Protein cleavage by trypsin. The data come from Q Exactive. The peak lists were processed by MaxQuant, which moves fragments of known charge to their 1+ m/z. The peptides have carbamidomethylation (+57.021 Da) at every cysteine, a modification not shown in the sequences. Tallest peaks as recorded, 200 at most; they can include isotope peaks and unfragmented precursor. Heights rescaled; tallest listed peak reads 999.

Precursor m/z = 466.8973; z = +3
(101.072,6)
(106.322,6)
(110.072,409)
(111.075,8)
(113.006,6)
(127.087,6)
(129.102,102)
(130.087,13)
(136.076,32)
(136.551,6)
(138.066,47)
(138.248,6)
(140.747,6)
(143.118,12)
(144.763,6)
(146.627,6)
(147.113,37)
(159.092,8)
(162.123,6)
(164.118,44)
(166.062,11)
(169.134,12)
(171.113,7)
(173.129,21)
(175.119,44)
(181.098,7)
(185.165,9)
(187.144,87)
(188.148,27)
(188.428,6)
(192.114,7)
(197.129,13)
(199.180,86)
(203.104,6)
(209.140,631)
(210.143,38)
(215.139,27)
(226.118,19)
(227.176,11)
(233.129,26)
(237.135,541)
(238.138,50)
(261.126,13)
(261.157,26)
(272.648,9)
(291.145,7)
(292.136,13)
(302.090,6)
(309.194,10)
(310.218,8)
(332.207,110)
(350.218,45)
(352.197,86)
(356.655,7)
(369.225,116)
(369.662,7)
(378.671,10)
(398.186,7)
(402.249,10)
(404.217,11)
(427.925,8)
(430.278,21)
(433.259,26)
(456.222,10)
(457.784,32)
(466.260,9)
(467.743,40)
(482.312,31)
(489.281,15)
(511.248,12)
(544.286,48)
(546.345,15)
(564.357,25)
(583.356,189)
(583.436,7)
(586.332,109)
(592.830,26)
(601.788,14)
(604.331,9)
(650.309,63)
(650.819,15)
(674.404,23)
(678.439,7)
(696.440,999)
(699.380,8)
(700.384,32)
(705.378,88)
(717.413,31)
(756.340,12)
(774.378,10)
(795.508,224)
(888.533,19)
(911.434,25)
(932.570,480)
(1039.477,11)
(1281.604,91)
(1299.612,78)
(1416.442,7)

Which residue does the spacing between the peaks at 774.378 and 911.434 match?
The distance between the peaks is 137.056, which fits the residue mass of histidine (H), 137.059.

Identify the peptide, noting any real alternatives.
  VPYQHTEPWNK (prob. 99%)

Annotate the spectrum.
101.072  imm(Q)
110.072  imm(H)
111.075  imm(H) 13C
129.102  y1-H2O
130.087  y1-NH3
136.076  imm(Y)
147.113  y1
159.092  imm(W)
169.134  a2
197.129  b2
261.157  y2
272.648  y4^2
456.222  y7^2
511.248  y8-H2O^2
544.286  y4
601.788  y9^2
650.309  y10^2
774.378  y6
911.434  y7
1281.604  y10-H2O
1299.612  y10

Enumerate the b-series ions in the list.
b2.

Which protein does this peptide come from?
Uncharacterized protein (NEMVEDRAFT_v1g244940, A7SFN2), residues 129 to 139.

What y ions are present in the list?
y1, y2, y4, y6, y7, y9 and y10.

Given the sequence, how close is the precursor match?
We calculate m/z 466.8982, so the error is -1.9 ppm.